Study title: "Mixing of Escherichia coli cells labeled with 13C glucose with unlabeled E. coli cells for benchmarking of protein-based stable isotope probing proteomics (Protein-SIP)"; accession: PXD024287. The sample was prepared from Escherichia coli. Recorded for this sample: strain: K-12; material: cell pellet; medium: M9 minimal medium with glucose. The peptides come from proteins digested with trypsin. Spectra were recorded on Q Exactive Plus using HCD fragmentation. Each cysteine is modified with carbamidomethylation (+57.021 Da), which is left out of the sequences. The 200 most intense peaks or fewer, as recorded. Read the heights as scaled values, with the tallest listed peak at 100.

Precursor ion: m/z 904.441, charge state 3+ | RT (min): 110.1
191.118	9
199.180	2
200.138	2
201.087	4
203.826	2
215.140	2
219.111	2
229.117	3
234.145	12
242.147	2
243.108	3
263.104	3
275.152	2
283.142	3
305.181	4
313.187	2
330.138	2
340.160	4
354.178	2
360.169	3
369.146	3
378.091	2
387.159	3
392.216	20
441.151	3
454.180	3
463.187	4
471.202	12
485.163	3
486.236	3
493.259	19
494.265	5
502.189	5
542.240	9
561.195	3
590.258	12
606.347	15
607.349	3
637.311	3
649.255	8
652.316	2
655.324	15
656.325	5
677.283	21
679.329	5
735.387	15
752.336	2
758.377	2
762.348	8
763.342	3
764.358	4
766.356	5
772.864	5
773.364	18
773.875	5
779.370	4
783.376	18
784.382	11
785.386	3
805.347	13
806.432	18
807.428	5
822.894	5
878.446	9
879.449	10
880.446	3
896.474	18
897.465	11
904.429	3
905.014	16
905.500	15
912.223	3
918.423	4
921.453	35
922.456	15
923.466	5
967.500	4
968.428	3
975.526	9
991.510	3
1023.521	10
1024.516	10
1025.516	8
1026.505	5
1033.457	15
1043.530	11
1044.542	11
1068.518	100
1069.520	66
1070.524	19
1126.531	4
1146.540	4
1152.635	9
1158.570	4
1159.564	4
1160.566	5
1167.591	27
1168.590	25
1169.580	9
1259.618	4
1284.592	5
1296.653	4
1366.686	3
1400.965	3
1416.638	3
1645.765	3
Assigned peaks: y2 = 234.145, y3 = 305.181, y4 = 392.216, y5 = 493.259, y6 = 606.347, y7 = 735.387, y8 = 806.432, y9 = 921.453, y10 = 1068.518, y11 = 1167.591, b5 = 471.202, b6 = 542.240, b7 = 655.324, b8 = 783.376, b9 = 896.474, b10 = 1043.530, b11 = 1158.570, b14 = 1416.638, b5-NH3 = 454.180, b7-H2O = 637.311, b8-NH3 = 766.356, b9-H2O = 878.446, b9-NH3 = 879.449, b10-NH3 = 1026.505, b13-H2O = 1284.592, internal AE = 201.087, internal IT = 215.140, internal NQ = 243.108, internal FD = 263.104, internal PGQ = 283.142, internal QAL = 313.187, internal SNQ = 330.138, internal GPGQ = 340.160, internal PGQA = 354.178, y5 M+1 = 494.265, y6 M+1 = 607.349, b7 M+1 = 656.325, b8 M+1 = 784.382, b8 M+2 = 785.386, y8 M+1 = 807.428, b9-NH3 M+1 = 880.446, y9 M+1 = 922.456, y9 M+2 = 923.466, b10 M+1 = 1044.542, y10 M+1 = 1069.520, y10 M+2 = 1070.524, b11 M+1 = 1159.564, b11 M+2 = 1160.566, y11 M+1 = 1168.590
Candidates, best first:
1. MGPGQALQLFDGSNQVFDAEITSASK (prob. 99%)
PTMs: none; Calculated monoisotopic mass: 2710.2908 Da; Explained intensity: 65%; Source protein: Ribosomal RNA small subunit methyltransferase E (rsmE, P0AGL7); Residues: 34-59; Order not fixed by the main ion series: M1-Q5, G12-N14, S25-K26
Likely interfering peptide: AFYDPENELTGSMLIDLQSGNEDR, 3+, precursor 905.41. Ions: b2 = 219.111, y6 = 677.283, y7 = 805.347, y8 = 918.423, y9 = 1033.457, y10 = 1146.540, y11 = 1259.618